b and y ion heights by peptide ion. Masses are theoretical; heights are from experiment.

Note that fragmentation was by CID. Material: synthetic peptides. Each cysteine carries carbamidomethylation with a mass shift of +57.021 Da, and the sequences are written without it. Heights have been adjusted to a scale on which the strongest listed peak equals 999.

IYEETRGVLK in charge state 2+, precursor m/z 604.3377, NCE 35
260.20 200 y2
277.15 260 b2
359.27 60 y3
401.74 60 y7++
406.20 120 b3
416.29 120 y4
425.21 20 b7++
466.26 569 y8++
474.74 50 b8++
531.28 40 b9++
535.24 90 b4
547.80 839 y9++
572.39 220 y5
636.29 20 b5
673.44 410 y6
792.39 120 b6
802.48 400 y7
849.41 50 b7
931.52 839 y8
948.48 719 b8
1061.56 999 b9
1094.58 50 y9

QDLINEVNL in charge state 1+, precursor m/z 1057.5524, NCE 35
345.21 31 y3
357.18 47 b3
470.26 109 b4
584.30 94 b5
588.30 187 y5
701.38 94 y6
713.35 219 b6
812.41 999 b7
814.47 109 y7
926.46 515 b8
929.49 31 y8

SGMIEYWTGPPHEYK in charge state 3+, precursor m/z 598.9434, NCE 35
276.10 100 b3
310.18 40 y2
385.70 180 y6++
389.19 70 b4
414.21 90 y7++
464.73 30 y8++
518.23 50 b5
557.77 60 y9++
576.28 10 y4
639.30 170 y10++
673.33 30 y5
681.29 30 b6
703.82 819 y11++
743.33 20 b13++
760.36 999 y12++
770.38 40 y6
824.86 10 b14++
825.88 290 y13++
827.40 100 y7
854.40 80 y14++
867.37 10 b7
928.45 30 y8
968.42 30 b8
1025.44 40 b9

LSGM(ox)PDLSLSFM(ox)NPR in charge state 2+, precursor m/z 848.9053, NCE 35
272.17 50 y2
386.21 70 y3
405.18 260 b4
533.25 90 y4
617.26 90 b6
646.82 140 y11++
680.32 200 y5
720.34 70 y12++
730.34 130 b7
748.85 160 y13++
767.35 480 y6
792.36 70 y14++
817.38 999 b8
880.43 260 y7
930.46 100 b9
967.47 480 y8
1017.49 50 b10
1080.55 170 y9
1164.56 20 b11
1195.58 40 y10
1292.63 979 y11
1311.60 30 b12
1425.64 60 b13

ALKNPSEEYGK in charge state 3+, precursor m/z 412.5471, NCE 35
147.11 10 y1
157.12 210 b3++
185.13 210 b2
204.13 30 y2
214.14 130 b4++
248.62 20 y4++
262.66 30 b5++
306.18 40 b6++
313.22 20 b3
356.66 30 y6++
367.20 160 y3
370.70 120 b7++
405.19 929 y7++
427.27 529 b4
435.22 60 b8++
496.24 250 y4
524.32 20 b5
526.26 999 y9++
545.26 20 b10++
582.80 70 y10++
611.35 30 b6
625.28 80 y5
712.31 30 y6
740.39 20 b7
809.37 70 y7

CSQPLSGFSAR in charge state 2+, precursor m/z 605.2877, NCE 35
246.16 10 y2
248.07 50 b2
333.19 70 y3
376.13 240 b3
417.73 30 y8++
473.18 70 b4
480.26 30 y4
481.76 50 y9++
537.28 130 y5
586.27 70 b5
624.31 170 y6
673.30 50 b6
730.32 10 b7
737.39 40 y7
834.45 999 y8
877.39 30 b8
962.51 90 y9
964.42 10 b9
1035.46 10 b10

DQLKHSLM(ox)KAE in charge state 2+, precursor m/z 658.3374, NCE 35
244.09 240 b2
347.19 130 y3
357.18 140 b3
416.21 10 y7++
480.25 30 y8++
485.27 110 b4
494.23 80 y4
536.79 130 y9++
549.29 679 b9++
584.81 999 b10++
600.82 519 y10++
607.31 60 y5
622.33 40 b5
694.34 170 y6
709.36 60 b6
822.45 140 b7
831.40 500 y7
959.50 150 y8
969.48 160 b8
1072.58 70 y9
1097.58 10 b9

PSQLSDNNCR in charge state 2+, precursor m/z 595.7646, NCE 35
175.12 10 y1
185.09 40 b2
313.15 290 b3
335.15 70 y2
339.63 30 y5++
383.15 20 y6++
426.23 230 b4
439.69 20 y7++
449.19 100 y3
503.72 90 y8++
513.27 90 b5
547.24 140 y9++
563.24 410 y4
628.29 170 b6
678.26 310 y5
742.34 20 b7
765.29 999 y6
856.38 20 b8
878.38 500 y7
1006.44 130 y8
1093.47 130 y9

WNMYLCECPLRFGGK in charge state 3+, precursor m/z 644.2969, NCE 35
301.13 110 b2
387.73 30 y7++
408.22 10 y4
432.17 50 b3
467.75 120 y8++
532.27 40 y9++
595.23 30 b4
612.29 270 y10++
668.83 370 y11++
708.32 20 b5
750.36 559 y12++
762.33 10 b11++
774.46 40 y7
815.88 999 y13++
835.87 50 b12++
864.38 50 b13++
872.90 260 y14++
892.89 70 b14++

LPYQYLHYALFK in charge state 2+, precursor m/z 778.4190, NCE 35
294.18 90 y2
374.21 30 b3
407.27 80 y3
458.24 10 b7++
478.30 90 y4
502.27 70 b4
527.79 20 y8++
539.77 30 b8++
575.29 190 b9++
591.82 50 y9++
631.83 60 b10++
641.37 200 y5
665.33 100 b5
673.35 519 y10++
705.37 40 b11++
721.88 999 y11++
891.51 200 y7
915.47 110 b7
1054.57 320 y8
1078.54 70 b8
1149.57 160 b9
1182.63 150 y9
1262.66 220 b10
1345.69 140 y10
1409.73 90 b11

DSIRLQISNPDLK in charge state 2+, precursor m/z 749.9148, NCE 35
260.20 260 y2
357.20 20 b6++
375.22 10 y3
413.74 10 b7++
472.28 260 y4
562.81 10 b10++
585.34 40 b5
586.32 60 y5
592.34 20 y10++
620.32 20 b11++
648.89 20 y11++
673.35 140 y6
676.86 40 b12++
692.40 819 y12++
713.39 170 b6
786.44 60 y7
826.48 230 b7
913.51 150 b8
914.49 80 y8
1027.55 679 b9
1124.61 100 b10
1239.63 999 b11
1352.72 200 b12

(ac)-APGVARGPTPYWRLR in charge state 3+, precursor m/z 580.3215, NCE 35
445.75 600 y6++
573.31 400 y9++
686.88 600 y11++
726.38 800 b13++
736.42 400 y12++
764.93 999 y13++
782.92 600 b14++
813.45 800 y14++
849.46 200 b9

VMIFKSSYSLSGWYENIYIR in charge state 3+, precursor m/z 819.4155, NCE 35
288.20 165 y2
310.19 11 b5++
344.20 33 b3
353.70 11 b6++
397.22 11 b7++
404.22 11 y6++
451.27 571 y3
485.75 88 y7++
491.27 33 b4
522.27 55 b9++
564.35 187 y4
578.81 220 b10++
607.30 77 y9++
619.36 88 b5
622.32 66 b11++
650.83 132 b12++
678.39 439 y5
706.40 154 b6
707.36 110 y11++
743.87 571 b13++
750.88 99 y12++
793.43 154 b7
807.44 999 y6
825.41 11 b14++
832.41 66 y13++
875.93 55 y14++
889.93 99 b15++
919.44 88 y15++
946.95 220 b16++
956.49 132 b8
970.50 977 y7
983.49 44 y16++
1003.49 736 b17++
1043.52 77 b9
1057.02 165 y17++
1085.02 340 b18++
1113.57 252 y18++
1141.56 549 b19++
1156.61 362 b10
1179.09 44 y19++
1213.60 198 y9
1243.64 132 b11
1300.66 307 b12
1486.74 44 b13
1649.80 11 b14